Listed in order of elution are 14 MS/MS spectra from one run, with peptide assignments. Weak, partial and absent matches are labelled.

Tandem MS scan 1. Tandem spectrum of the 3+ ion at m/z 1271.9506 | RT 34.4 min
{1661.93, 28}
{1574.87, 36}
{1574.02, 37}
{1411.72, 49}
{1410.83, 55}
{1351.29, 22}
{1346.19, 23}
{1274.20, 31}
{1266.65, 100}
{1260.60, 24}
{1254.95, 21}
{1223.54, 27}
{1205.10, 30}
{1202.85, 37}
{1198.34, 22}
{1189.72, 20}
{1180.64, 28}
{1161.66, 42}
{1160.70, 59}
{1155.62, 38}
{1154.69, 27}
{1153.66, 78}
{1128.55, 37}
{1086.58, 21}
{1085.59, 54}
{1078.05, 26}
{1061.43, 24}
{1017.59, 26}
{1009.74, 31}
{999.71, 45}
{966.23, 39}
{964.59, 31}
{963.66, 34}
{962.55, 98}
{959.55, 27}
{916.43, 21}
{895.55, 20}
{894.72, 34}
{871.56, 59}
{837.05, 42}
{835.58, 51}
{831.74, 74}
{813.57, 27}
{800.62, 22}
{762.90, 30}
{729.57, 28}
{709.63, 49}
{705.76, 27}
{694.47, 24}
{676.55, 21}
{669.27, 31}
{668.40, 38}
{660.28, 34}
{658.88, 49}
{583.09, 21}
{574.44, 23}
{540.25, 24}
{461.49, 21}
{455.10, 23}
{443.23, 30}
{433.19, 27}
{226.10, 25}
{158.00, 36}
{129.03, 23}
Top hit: SQESSREVTTGSVNKAPSSNSGNVPAENPAYPQPAQK (prob. 60%)
Fragment ions: 443.23 (y4), 668.40 (y6), 999.71 (y9), 1410.83 (y13), 1128.55 (y33^3), 1661.93 (b16), 1202.85 (b24^2), 1351.29 (b27^2), 1574.02 (b31^2), 1223.54 (b36^3), 813.57 (y7-H2O), 1346.19 (y27-H2O^2), 831.74 (y7 or b16^2), 1411.72 (y13+i)

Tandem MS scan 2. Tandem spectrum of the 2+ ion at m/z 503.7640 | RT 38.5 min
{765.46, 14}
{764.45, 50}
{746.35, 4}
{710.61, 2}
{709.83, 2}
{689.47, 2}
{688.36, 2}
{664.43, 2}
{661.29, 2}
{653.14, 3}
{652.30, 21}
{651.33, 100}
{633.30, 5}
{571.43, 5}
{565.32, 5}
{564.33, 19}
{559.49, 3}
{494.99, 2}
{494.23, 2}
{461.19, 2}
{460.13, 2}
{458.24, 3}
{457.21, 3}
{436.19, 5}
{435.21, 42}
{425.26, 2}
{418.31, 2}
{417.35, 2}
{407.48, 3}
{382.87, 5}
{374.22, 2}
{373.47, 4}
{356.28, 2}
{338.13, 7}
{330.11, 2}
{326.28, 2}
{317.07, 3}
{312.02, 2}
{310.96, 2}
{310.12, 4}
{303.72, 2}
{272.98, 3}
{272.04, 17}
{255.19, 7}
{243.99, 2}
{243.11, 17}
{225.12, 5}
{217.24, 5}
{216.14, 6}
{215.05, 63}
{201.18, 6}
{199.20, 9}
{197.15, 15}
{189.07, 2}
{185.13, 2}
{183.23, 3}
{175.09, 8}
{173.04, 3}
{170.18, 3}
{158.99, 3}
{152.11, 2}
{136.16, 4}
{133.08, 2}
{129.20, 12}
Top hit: EIISEYPR (prob. 99%)
Elemental formula: C45H71N11O15
Error: +0.3 ppm
Residues whose order the peaks leave open: E1-I2
Fragment ions: 175.09 (y1), 272.04 (y2), 435.21 (y3), 564.33 (y4), 651.33 (y5), 764.45 (y6), 243.11 (b2), 255.19 (y2-NH3), 633.30 (y5-H2O), 746.35 (y6-H2O), 225.12 (b2-H2O), 338.13 (b3-H2O), 425.26 (b4-H2O), 215.05 (a2), 136.16 (imm. Y), 436.19 (y3+i), 565.32 (y4+i), 652.30 (y5+i), 765.46 (y6+i)

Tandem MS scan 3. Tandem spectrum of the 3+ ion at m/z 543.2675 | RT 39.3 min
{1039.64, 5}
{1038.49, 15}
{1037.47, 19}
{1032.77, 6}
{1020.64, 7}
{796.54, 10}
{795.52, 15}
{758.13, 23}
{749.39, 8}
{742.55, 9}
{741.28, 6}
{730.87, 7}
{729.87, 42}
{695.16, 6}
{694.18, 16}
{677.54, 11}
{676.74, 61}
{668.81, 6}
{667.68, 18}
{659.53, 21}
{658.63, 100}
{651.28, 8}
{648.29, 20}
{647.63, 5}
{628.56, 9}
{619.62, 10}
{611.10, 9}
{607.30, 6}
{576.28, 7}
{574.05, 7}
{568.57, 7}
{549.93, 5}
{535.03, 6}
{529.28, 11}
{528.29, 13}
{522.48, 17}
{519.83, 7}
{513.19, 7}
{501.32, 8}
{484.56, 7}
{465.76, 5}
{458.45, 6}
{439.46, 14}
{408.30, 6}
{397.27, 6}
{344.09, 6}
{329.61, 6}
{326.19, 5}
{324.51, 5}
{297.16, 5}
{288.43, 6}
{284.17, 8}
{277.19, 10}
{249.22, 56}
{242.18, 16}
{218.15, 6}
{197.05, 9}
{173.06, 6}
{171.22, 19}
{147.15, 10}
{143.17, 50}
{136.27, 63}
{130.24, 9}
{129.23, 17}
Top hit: LYGGSINQFNHSYK (prob. 99%)
Elemental formula: C74H106N20O22
Error: +1.0 ppm
Residues whose order the peaks leave open: S5-I6, N7-Q8, N10-H11, S12-Y13
Fragment ions: 147.15 (y1), 397.27 (y3), 648.29 (y5), 795.52 (y6), 1037.47 (y8), 619.62 (y10^2), 676.74 (y12^2), 758.13 (y13^2), 277.19 (b2), 741.28 (b13^2), 408.30 (b8-H2O^2), 607.30 (b11-H2O^2), 249.22 (a2), 136.27 (imm. Y), 796.54 (y6+i), 1038.49 (y8+i)

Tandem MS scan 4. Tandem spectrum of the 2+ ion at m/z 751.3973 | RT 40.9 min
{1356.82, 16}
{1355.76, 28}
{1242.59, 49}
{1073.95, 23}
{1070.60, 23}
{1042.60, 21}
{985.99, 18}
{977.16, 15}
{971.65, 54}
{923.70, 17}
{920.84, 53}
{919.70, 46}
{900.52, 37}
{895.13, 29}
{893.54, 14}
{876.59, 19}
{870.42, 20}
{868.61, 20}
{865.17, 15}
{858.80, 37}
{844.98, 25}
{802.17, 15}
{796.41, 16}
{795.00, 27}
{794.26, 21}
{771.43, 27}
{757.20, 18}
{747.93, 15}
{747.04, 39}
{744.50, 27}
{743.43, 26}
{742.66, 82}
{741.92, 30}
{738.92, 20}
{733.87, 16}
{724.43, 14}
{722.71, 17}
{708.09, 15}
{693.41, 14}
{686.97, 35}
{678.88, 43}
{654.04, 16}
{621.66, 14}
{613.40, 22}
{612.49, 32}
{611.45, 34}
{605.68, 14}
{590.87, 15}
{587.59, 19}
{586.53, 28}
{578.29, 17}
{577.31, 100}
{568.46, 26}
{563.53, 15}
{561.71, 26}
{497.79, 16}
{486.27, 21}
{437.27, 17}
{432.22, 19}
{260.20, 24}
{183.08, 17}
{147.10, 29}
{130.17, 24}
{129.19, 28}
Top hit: ERQELDEAVTAIK (prob. 99%)
Elemental formula: C63H108N18O24
Error: +1.1 ppm
Residues whose order the peaks leave open: R2-D6
Fragment ions: 147.10 (y1), 260.20 (y2), 432.22 (y4), 686.97 (y12^2), 771.43 (b6), 900.52 (b7), 971.65 (b8), 1070.60 (b9), 586.53 (b10^2), 1242.59 (b11), 1355.76 (b12), 129.19 (y1-H2O), 742.66 (precursor-H2O^2), 1356.82 (b12+i)

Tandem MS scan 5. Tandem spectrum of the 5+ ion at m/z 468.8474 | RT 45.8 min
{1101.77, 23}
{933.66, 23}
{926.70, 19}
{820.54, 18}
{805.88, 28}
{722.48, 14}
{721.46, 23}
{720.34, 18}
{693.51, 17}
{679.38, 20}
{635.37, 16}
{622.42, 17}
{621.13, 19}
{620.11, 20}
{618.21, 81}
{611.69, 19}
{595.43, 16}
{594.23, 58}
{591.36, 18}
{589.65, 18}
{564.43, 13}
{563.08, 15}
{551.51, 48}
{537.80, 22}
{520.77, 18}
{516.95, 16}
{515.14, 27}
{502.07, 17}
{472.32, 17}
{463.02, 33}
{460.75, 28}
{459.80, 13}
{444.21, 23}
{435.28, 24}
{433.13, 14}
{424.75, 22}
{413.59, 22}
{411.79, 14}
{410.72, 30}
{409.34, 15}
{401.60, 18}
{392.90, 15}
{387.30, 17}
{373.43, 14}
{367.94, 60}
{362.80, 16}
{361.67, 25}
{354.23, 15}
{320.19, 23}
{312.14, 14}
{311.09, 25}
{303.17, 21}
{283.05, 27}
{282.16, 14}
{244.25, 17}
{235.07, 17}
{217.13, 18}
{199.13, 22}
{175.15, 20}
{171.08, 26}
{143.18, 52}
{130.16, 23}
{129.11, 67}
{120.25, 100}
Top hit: VAGDFAGIGKWHPAIGKAEGSGSK (prob. 90%)
Elemental formula: C105H162N30O31
Error: -0.7 ppm
Residues whose order the peaks leave open: V1-A2, G3-A6, G9-W11, P13-A14, G16-K17, G20-K24
Fragment ions: 435.28 (y5), 564.43 (y6), 635.37 (y7), 820.54 (y9), 410.72 (y9^2), 933.66 (y10), 1101.77 (y12), 551.51 (y12^2), 367.94 (y12^3), 620.11 (y13^2), 805.88 (y16^2), 594.23 (y18^3), 171.08 (b2), 618.21 (b7), 129.11 (y1-H2O), 217.13 (y2-NH3), 472.32 (b5-H2O), 143.18 (a2), 120.25 (imm. F)

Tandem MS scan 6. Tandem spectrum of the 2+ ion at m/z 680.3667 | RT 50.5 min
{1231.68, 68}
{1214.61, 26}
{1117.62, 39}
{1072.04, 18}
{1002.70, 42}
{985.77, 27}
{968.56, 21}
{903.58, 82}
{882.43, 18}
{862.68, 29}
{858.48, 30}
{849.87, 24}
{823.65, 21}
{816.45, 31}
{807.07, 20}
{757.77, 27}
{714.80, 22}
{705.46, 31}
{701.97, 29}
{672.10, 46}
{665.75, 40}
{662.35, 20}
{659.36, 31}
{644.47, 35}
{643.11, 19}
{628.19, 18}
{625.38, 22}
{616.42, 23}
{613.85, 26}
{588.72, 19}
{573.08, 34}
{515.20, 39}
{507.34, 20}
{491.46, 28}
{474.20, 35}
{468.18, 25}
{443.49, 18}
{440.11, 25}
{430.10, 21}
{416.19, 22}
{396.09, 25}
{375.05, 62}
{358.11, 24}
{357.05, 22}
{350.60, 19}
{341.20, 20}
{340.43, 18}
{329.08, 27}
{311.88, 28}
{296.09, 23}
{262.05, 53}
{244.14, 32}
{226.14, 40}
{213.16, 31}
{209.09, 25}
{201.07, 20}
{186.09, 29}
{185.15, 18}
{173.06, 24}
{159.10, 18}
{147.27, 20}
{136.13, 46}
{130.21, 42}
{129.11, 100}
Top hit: KNDVSGWVVLDK (prob. 99%)
Elemental formula: C61H98N16O19
Error: -0.4 ppm
Residues whose order the peaks leave open: G6-W7
Fragment ions: 147.27 (y1), 262.05 (y2), 375.05 (y3), 474.20 (y4), 573.08 (y5), 816.45 (y7), 903.58 (y8), 1002.70 (y9), 1117.62 (y10), 1231.68 (y11), 616.42 (y11^2), 358.11 (b3), 129.11 (y1-H2O), 1214.61 (y11-NH3), 226.14 (b2-NH3), 341.20 (b3-NH3), 440.11 (b4-NH3), 968.56 (b9-NH3), 159.10 (imm. W)

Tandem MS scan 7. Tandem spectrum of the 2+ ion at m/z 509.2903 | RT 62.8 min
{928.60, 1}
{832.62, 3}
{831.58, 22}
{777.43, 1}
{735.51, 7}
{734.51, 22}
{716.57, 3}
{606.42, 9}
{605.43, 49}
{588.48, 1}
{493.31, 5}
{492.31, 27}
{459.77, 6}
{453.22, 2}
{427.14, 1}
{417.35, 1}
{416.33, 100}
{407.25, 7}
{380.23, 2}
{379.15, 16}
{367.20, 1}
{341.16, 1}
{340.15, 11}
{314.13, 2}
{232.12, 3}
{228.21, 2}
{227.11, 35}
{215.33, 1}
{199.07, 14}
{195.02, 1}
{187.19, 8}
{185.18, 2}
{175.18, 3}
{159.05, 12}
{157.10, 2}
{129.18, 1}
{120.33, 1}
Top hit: VSPEILFGR (prob. 99%)
Elemental formula: C47H76N12O13
Error: +0.6 ppm
Residues whose order the peaks leave open: none
Fragment ions: 175.18 (y1), 232.12 (y2), 379.15 (y3), 492.31 (y4), 605.43 (y5), 734.51 (y6), 831.58 (y7), 416.33 (y7^2), 459.77 (y8^2), 187.19 (b2), 157.10 (y1-H2O), 716.57 (y6-H2O), 407.25 (y7-H2O^2), 159.05 (a2), 380.23 (y3+i), 493.31 (y4+i), 606.42 (y5+i), 735.51 (y6+i), 832.62 (y7+i)

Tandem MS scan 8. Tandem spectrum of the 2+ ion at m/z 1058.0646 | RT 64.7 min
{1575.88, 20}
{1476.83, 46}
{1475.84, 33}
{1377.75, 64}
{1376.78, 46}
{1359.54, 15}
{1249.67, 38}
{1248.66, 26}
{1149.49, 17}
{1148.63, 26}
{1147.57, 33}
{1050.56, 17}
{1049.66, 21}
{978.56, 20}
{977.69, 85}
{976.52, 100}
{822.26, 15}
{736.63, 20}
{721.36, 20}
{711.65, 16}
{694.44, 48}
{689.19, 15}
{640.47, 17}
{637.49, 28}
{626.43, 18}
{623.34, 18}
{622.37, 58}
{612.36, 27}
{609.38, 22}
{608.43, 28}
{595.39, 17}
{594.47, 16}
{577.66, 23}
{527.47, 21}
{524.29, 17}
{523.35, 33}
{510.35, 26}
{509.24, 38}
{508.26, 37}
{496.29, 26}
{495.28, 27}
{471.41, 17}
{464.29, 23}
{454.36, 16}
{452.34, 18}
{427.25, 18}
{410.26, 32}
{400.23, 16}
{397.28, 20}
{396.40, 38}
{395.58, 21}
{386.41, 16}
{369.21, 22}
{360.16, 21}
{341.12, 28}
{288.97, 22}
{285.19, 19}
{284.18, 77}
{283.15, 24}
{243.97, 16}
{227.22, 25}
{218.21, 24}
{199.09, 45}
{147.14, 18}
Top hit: IIGIGSVVGATGNPGQGNYAAAK (prob. 99%)
Elemental formula: C92H151N27O30
Error: +1.2 ppm
Residues whose order the peaks leave open: I4-G5, S6-V7, G9-A10, G12-N13, P14-Q16
Fragment ions: 147.14 (y1), 218.21 (y2), 360.16 (y4), 523.35 (y5), 637.49 (y6), 694.44 (y7), 976.52 (y10), 1147.57 (y12), 1248.66 (y13), 1376.78 (y15), 689.19 (y15^2), 1475.84 (y16), 227.22 (b2), 284.18 (b3), 454.36 (b5), 640.47 (b7), 622.37 (b7-H2O), 1575.88 (b18-NH3), 623.34 (b7-H2O+i), 1148.63 (y12+i)

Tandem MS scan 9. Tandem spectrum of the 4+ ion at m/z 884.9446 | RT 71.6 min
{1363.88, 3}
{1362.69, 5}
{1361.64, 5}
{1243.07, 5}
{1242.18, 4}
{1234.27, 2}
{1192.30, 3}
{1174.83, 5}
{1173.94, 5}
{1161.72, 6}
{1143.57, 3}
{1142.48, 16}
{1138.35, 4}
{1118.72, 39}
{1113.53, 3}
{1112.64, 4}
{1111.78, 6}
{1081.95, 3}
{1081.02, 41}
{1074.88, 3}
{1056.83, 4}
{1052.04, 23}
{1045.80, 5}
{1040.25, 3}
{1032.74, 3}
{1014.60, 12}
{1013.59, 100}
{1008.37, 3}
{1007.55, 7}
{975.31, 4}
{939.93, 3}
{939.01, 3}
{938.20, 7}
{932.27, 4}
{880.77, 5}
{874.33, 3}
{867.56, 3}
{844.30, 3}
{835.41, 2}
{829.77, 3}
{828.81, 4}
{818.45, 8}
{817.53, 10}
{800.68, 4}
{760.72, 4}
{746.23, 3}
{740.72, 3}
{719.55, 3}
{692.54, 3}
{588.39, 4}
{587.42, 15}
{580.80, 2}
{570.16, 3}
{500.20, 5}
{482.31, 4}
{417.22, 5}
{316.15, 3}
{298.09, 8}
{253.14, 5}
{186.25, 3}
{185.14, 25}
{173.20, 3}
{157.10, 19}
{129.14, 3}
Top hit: IALSDPEGSALHAYYSTGTLKAEGSSITEGIGQGR (prob. 90%)
Elemental formula: C152H242N42O55
Error: +1.8 ppm
Residues whose order the peaks leave open: I1-A2, S4-D5, P6-L11, H12-A13, Y15-K21, A22-E23, G24-I27, T28-E29, G30-I31, G32-R35
Fragment ions: 417.22 (y4), 587.42 (y6), 817.53 (y8), 1161.72 (y12), 1361.64 (y14), 1056.83 (y21^2), 1138.35 (y22^2), 1242.18 (y24^2), 1013.59 (y30^3), 1081.02 (y32^3), 185.14 (b2), 298.09 (b3), 500.20 (b5), 482.31 (b5-H2O), 157.10 (a2 or y1-H2O), 588.39 (y6+i), 1362.69 (y14+i)

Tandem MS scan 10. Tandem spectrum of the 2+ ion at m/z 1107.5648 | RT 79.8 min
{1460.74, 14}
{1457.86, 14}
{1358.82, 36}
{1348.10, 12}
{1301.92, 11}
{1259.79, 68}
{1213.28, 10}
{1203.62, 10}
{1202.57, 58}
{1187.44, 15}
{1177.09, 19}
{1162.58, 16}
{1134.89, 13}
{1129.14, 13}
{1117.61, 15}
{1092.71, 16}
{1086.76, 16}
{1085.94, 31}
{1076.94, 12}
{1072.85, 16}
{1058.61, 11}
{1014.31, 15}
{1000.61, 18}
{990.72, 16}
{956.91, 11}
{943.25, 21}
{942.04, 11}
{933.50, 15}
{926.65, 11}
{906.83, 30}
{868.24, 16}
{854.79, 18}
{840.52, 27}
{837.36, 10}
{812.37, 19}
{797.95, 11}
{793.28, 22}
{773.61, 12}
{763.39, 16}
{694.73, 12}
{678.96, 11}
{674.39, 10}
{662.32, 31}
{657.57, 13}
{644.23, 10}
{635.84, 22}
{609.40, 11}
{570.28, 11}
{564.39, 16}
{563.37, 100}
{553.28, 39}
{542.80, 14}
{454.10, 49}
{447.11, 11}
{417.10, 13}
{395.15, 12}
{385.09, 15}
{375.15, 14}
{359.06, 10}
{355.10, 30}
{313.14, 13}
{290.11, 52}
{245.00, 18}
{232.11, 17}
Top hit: SAMIPEQVVGPDGGITVPYAGR (prob. 99%)
Elemental formula: C97H156N26O31S
Error: -0.0 ppm
Residues whose order the peaks leave open: S1-M3, P5-Q7, D12-G13, G14-I15, P18-A20, G21-R22
Fragment ions: 232.11 (y2), 563.37 (y5), 662.32 (y6), 763.39 (y7), 933.50 (y9), 553.28 (y11^2), 1202.57 (y12), 1259.79 (y13), 1358.82 (y14), 1457.86 (y15), 906.83 (y18^2), 290.11 (b3), 385.09 (b4-H2O), 375.15 (a4), 564.39 (y5+i), 1203.62 (y12+i)

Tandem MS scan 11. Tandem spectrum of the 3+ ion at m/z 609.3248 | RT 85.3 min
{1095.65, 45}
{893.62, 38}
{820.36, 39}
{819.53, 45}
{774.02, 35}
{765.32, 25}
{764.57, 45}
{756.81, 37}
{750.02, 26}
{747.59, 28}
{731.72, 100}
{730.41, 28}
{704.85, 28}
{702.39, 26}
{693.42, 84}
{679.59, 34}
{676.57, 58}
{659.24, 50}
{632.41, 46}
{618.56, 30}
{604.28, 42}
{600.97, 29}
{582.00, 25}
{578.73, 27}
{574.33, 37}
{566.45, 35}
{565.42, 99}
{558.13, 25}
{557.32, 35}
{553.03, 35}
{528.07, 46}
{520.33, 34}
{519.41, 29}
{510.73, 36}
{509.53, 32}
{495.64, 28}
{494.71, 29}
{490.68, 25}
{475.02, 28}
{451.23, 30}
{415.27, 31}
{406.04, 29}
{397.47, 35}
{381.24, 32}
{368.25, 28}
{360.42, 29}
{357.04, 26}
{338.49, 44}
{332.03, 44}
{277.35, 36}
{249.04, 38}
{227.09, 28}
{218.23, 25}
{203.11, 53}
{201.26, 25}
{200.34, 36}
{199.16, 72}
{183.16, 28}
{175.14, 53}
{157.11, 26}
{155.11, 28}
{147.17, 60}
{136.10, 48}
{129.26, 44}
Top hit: LLEYLVSDEAQALYAK (prob. 99%)
Elemental formula: C84H132N18O27
Error: +0.9 ppm
Residues whose order the peaks leave open: E3-Y4, S7-D8, A12-L13
Fragment ions: 147.17 (y1), 218.23 (y2), 381.24 (y3), 565.42 (y5), 693.42 (y6), 764.57 (y7), 893.62 (y8), 1095.65 (y10), 227.09 (b2), 519.41 (b4), 632.41 (b5), 731.72 (b6), 129.26 (y1-H2O), 747.59 (y7-NH3), 199.16 (a2), 136.10 (imm. Y), 566.45 (y5+i)

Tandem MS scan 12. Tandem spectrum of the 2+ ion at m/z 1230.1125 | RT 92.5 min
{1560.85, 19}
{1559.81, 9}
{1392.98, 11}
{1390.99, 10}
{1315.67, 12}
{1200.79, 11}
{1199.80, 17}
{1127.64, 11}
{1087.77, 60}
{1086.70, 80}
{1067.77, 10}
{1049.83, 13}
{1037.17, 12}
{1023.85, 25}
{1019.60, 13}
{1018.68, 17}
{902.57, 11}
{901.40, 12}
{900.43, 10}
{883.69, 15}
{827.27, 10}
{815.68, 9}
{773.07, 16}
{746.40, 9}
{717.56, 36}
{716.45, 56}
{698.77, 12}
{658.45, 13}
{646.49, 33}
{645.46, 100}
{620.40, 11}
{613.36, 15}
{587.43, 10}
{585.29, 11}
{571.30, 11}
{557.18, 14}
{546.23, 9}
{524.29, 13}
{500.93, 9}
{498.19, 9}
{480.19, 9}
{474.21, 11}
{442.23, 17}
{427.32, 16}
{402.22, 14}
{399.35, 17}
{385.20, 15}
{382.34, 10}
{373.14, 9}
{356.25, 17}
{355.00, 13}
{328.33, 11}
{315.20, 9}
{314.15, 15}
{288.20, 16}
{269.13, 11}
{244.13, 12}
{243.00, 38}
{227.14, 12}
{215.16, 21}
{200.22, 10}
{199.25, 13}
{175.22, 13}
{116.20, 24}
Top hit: GGGAIAAC[+57.0215]GNAGGMDLPSSVAPFILR (prob. 99%)
Elemental formula: C105H171N31O33S2
Error: +0.3 ppm
Residues whose order the peaks leave open: G1-A4, G9-A11, G12-D15, P17-S18, P22-I24
Fragment ions: 175.22 (y1), 288.20 (y2), 645.46 (y5), 716.45 (y6), 815.68 (y7), 902.57 (y8), 1086.70 (y10), 1199.80 (y11), 1559.81 (y15), 243.00 (b4), 356.25 (b5), 427.32 (b6), 498.19 (b7), 658.45 (b8), 900.43 (b11), 215.16 (a4), 328.33 (a5), 399.35 (a6), 646.49 (y5+i), 1087.77 (y10+i), 1200.79 (y11+i)

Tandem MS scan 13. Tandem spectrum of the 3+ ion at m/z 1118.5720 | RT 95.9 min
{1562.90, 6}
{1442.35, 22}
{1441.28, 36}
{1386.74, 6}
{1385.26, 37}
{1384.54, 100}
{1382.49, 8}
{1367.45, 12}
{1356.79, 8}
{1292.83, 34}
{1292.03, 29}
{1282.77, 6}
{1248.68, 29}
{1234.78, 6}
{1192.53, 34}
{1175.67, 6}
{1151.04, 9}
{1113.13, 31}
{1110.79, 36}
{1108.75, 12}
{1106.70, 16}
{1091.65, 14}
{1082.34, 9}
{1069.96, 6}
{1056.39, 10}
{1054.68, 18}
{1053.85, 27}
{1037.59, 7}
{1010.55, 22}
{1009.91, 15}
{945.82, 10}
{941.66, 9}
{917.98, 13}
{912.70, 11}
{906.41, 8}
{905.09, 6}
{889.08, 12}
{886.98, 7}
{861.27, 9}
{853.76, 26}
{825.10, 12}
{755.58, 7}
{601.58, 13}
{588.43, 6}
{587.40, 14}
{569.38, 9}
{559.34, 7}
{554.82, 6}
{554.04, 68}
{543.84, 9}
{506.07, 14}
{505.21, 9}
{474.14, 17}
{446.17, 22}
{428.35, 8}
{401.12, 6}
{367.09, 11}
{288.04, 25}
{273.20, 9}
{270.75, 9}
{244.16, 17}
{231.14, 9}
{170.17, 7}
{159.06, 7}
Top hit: TEGWLGQSLYLSEIAGREEGAPPPVDLAIER (prob. 99%)
Elemental formula: C149H233N39O49
Error: +0.1 ppm
Residues whose order the peaks leave open: T1-E2, G6-Q7, S8-L11, S12-E13, A15-E19, G20-A21, P24-D26, L27-R31
Fragment ions: 601.58 (y5), 912.70 (y8), 1106.70 (y10), 554.04 (y10^2), 1234.78 (y12), 889.08 (y17^2), 945.82 (y18^2), 1053.85 (y20^2), 1292.03 (y24^2), 1384.54 (y26^2), 231.14 (b2), 288.04 (b3), 474.14 (b4), 587.40 (b5), 1248.68 (b11), 1282.77 (y24-H2O^2), 755.58 (b7-NH3), 446.17 (a4), 559.34 (a5), 569.38 (b5-H2O or y16^3), 825.10 (y15^2 or b15^2), 853.76 (y16^2 or b16^2), 1009.91 (y19^2 or y9), 159.06 (imm. W), 588.43 (b5+i)

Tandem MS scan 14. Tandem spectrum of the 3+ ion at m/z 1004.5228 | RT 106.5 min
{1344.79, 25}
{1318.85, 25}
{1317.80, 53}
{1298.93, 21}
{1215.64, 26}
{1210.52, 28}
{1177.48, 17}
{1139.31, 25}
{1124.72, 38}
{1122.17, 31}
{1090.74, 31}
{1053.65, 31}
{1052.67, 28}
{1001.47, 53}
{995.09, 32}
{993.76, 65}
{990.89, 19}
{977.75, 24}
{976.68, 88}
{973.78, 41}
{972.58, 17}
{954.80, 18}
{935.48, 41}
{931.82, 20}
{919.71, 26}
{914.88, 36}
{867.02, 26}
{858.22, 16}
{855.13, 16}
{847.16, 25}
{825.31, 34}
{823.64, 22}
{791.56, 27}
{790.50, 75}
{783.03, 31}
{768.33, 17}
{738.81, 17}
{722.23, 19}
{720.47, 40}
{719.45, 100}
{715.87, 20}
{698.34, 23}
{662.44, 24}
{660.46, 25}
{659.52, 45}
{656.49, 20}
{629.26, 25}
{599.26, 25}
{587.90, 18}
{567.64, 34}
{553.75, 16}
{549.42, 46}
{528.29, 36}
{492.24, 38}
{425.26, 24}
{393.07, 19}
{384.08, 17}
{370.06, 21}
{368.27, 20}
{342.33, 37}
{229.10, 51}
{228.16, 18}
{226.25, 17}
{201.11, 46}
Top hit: LGLSPAETIAVGDGANDLPMLGEAGLGVAFR (prob. 90%)
Elemental formula: C132H215N35O43S
Error: +1.1 ppm
Residues whose order the peaks leave open: L1-T8, I9-V11, G12-D17, P19-L21, V28-R31
Fragment ions: 492.24 (y4), 549.42 (y5), 662.44 (y6), 719.45 (y7), 790.50 (y8), 919.71 (y9), 976.68 (y10), 1317.80 (y13), 659.52 (y13^2), 715.87 (y14^2), 1122.17 (y23^2), 1052.67 (b11), 720.47 (y7+i), 977.75 (y10+i), 1318.85 (y13+i)

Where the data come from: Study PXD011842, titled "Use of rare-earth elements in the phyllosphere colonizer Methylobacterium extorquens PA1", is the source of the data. Sample: Methylorubrum extorquens PA1. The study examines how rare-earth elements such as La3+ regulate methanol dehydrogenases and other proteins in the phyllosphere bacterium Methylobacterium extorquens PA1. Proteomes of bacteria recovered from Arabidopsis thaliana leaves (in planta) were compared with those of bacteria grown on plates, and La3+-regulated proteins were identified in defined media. The sample: strain: PA1; material: bacterial cells. Cleavage enzyme: trypsin. Mass spectrometer: Orbitrap Fusion. Fragmentation method: HCD. Low-resolution MS/MS; allow 0.5 m/z on fragment masses.